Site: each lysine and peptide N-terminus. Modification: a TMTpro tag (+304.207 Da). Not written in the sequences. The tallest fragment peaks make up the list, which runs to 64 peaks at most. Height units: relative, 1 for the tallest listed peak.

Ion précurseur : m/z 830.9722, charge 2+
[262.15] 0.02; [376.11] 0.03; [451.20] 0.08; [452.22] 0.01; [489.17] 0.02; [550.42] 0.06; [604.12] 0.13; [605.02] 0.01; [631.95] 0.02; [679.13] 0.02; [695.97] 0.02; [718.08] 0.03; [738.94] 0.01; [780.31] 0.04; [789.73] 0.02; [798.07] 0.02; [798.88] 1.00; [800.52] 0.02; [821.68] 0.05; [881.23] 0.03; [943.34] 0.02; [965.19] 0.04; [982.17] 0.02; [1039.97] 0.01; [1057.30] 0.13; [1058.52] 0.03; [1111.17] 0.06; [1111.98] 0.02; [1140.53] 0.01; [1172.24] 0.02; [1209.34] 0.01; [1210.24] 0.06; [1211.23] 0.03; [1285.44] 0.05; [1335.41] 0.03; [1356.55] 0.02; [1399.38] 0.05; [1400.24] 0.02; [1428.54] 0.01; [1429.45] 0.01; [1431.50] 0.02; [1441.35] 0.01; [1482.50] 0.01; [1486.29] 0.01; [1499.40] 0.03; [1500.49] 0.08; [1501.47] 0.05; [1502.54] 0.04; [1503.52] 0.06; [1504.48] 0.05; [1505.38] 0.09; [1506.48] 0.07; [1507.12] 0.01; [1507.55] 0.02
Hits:
* ALDNYTEVK - secure
Modified residues: only the fixed ones
Formula: C62[13C]14H123N13[15N]4O23
Calculated mass: 1659.9329 Da
Explained intensity: 30%
Bonds covered: 8 of 8
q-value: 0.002
Observed mass: 1659.930 Da
Specificity: one end was not made by the enzyme
Order not fixed by the main ion series: none
Peak assignments:
b3 604.12
y6 1057.30
y1 451.20
b8 1210.24
b7 1111.17
precursor-H2O 2+ 821.68
y8 1285.44
y4 780.31
b6-NH3 965.19
b4 718.08
b1 376.11
b8 13C 1211.23
b5 881.23
y3 679.13
y5 943.34
y7 1172.24
b7 13C 1111.98
y1 13C 452.22
b3 13C 605.02

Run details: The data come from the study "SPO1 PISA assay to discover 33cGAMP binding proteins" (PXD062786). Organism of origin: Bacillus phage SPO1. Recorded for this sample: material: phage-infected cell lysate; extract: soluble protein after heat treatment (PISA); multiplexed conditions: buffer control, 3′3′-cGAMP 200 µM, 3′3′-cGG 200 µM; heat gradient 48–58 °C. The protein sample was treated with trypsin for digestion. Recorded with CID fragmentation (instrument: Orbitrap Eclipse). The fragment scans are low resolution (about ±0.5 m/z).